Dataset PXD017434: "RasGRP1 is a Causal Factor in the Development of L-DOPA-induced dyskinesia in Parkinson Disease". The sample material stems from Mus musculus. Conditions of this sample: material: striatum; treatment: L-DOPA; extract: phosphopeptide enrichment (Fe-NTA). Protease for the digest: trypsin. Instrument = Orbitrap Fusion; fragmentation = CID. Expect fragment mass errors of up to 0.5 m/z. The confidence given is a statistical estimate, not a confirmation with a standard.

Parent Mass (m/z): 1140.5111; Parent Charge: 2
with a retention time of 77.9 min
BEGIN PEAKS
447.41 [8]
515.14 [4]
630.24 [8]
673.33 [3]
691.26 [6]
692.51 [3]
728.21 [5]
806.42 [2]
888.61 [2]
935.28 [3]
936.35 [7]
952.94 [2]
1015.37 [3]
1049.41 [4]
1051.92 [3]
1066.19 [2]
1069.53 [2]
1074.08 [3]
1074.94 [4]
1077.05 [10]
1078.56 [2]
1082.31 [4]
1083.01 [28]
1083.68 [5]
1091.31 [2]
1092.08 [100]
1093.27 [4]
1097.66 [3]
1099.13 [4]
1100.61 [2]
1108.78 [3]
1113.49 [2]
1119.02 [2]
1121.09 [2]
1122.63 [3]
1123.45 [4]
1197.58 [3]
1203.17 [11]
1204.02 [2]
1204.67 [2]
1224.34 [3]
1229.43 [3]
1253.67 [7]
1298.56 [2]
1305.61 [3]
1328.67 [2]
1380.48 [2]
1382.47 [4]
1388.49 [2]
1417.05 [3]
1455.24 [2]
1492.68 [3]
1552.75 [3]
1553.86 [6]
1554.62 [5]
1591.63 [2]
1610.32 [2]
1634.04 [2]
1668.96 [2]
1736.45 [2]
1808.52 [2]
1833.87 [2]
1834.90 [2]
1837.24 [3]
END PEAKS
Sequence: (+229.16)-ESS(+79.97)DSTNTTIEDEDAK(+229.16) (prob. 50%); or (+229.16)-ES(+79.97)SDSTNTTIEDEDAK(+229.16) (prob. 30%); or (+229.16)-ESSDSTNTT(+79.97)IEDEDAK(+229.16) (prob. 5%); or something unlisted (prob. 15%)
These differ only in where the modification sits.
Source protein: Calcium/calmodulin-dependent protein kinase type II subunit beta (Camk2b, P28652); Position in protein: 393-408; Species: Mus musculus
Peak identities (best match):
447.41  y2
515.14  b3-98
630.24  b4-98
673.33  y4-18
691.26  y4
728.21  b4
806.42  y5
935.28  y6
1113.49  b8-18
1552.75  y12